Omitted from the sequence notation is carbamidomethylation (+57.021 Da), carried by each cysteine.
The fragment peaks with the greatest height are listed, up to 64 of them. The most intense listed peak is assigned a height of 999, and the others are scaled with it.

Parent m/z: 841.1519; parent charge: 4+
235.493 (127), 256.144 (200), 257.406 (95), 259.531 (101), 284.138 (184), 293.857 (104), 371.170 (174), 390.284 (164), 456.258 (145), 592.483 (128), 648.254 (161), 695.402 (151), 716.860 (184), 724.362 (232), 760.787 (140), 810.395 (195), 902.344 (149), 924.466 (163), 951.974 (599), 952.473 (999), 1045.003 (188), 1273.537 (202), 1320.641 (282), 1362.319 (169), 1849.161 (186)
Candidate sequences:
1. GFEAGGQNTPSNIWPWSIVGDHSSIYVATDR (prob. 0.60)
Measured neutral mass: 3360.578 Da
Ion assignments: [(371.170, "internal-PWS"), (724.362, "y6"), (810.395, "y15^2"), (924.466, "y8"), (951.974, "y17^2"), (952.473, "y17^2 isotope"), (1045.003, "y18^2"), (1320.641, "y12")]

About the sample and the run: The protease here was trypsin. Instrument: Q Exactive (fragmentation by HCD).